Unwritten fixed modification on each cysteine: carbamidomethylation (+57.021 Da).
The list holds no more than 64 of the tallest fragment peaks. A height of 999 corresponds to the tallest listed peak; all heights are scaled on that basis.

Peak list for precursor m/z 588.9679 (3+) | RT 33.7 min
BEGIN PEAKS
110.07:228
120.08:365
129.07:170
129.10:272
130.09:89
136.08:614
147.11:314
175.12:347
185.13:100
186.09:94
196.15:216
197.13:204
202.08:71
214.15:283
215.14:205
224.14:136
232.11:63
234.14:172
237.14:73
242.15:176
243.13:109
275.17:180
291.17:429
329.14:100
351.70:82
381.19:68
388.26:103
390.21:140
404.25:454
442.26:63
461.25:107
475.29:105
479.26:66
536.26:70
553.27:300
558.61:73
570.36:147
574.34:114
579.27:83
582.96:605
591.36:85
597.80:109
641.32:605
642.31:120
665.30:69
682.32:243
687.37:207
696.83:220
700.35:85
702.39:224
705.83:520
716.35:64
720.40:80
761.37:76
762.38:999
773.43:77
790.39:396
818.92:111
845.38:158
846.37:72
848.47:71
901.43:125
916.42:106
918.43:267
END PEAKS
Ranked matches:
* QILESMQSDRTTISR, probability 0.99
Mass error: -1.0 ppm
Intensity explained: 33%
Bonds covered: 7 of 14
Organism: Mus musculus
Order taken from the database: M6-S8, D9-S14
Fragment matches: 762.38 y13++, 582.96 p-H2O+++, 641.32 y11++, 705.83 y12++, 175.12 y1, 214.15 a2, 696.83 y12-H2O++, 242.15 b2, 224.14 b2-H2O, 818.92 y14++, 597.80 y10++, 848.47 y7
Probable co-eluting peptide: FAQHGTFEYEYSQR [z=3] - 390.21 y3, 553.27 y4, 682.32 y5, 845.38 y6

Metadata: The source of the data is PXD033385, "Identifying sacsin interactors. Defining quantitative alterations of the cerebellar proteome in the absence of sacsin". Organisms in this study: Homo sapiens and Mus musculus. The study asks what sacsin, the protein lost in the neurodegenerative ataxia ARSACS, does in neurons. Endogenous sacsin was immunoprecipitated from SH-SY5Y cells differentiated into neurons, with SACS knockout cells as the negative control, to find its interactors. Label-free proteomics compared cerebella of 5-month-old Sacs knockout and wild-type mice (3 each, each injected twice). Experimental condition: strain: C57BL/6; material: cerebellum; genotype: Sacs knockout; extract: whole tissue lysate (8 M urea); method: Orbitrap Exploris 480. Protease used: trypsin. MS/MS fragmentation: HCD.